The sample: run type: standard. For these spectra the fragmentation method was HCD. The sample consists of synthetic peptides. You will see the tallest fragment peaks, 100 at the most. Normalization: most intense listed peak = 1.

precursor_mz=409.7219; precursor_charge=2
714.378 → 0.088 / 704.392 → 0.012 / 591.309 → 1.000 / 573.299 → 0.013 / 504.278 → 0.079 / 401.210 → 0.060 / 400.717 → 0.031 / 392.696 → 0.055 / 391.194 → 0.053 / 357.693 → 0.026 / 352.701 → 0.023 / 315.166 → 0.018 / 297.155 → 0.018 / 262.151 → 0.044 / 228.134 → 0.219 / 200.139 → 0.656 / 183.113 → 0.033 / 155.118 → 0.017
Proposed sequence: NISIESR - confident
Elemental formula: C33H59N11O13 | Error: -0.2 ppm | Observed mass: 817.429 Da | Order taken from the database: S6-R7
Explained peaks:
- 591.309: y(5)+
- 200.139: a(2)+
- 228.134: b(2)+
- 504.278: y(4)+
- 401.210: parent-NH3++
- 391.194: y(3)+
- 262.151: y(2)+
- 400.717: parent-H2O++
- 352.701: y(6)++
- 297.155: b(3)-H2O+
- 315.166: b(3)+
- 573.299: y(5)-H2O+
- 704.392: y(6)+